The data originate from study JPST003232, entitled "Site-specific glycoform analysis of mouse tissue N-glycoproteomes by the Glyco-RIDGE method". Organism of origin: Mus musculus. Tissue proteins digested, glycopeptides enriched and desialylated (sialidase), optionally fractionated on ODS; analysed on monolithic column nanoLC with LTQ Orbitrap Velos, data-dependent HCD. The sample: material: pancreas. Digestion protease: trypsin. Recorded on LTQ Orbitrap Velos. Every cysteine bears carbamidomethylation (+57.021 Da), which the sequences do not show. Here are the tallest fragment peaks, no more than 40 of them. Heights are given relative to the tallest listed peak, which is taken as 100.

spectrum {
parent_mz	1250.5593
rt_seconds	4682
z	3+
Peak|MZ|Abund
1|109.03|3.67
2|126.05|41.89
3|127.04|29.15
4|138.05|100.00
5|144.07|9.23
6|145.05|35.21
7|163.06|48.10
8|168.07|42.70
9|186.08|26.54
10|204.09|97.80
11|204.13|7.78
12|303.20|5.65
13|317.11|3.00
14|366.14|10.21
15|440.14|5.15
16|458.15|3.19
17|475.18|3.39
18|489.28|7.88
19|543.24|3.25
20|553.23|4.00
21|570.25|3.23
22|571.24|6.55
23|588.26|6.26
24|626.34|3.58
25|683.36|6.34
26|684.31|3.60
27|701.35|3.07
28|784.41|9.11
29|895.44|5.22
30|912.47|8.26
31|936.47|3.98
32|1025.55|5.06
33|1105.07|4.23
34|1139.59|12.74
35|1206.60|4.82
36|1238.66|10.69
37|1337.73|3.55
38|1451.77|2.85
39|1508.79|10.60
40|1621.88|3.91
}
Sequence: SN[+1540.5285]DTGLLGNVVNIQTGHWVGK
Probability: 90%
Elemental formula: C154H249N31O76
Precursor mass error: -0.3 ppm
Bonds covered: 16 of 20
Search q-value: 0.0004
Protein: ER degradation-enhancing alpha-mannosidase-like protein 1 (Edem1, Q925U4)
Protein positions: 336-356
Residues whose order the peaks leave open: S1-D3, T4-G5, G20-K21
Assignments:
ion	m/z
HexNAc fragment oxonium	138.05
HexNAc oxonium	204.09
HexNAc-2H2O oxonium	168.07
HexNAc-H2O oxonium	186.08
y10+	1139.59
y11+	1238.66
y14+	1508.79
HexHexNAc oxonium	366.14
HexNAc fragment oxonium	144.07
y7+	784.41
y8+	912.47
y4+	489.28
y2+	204.13
b6-NH3+	571.24
y6+	683.36
b6+	588.26
y3+	303.20
y8-NH3+	895.44
y9+	1025.55
Y1++	1206.60
Y0++	1105.07
y15+	1621.88
y5+	626.34
y12+	1337.73
b5+	475.18
b6-H2O+	570.25
b5-NH3+	458.15
b7+	701.35
b3+	317.11
y13+	1451.77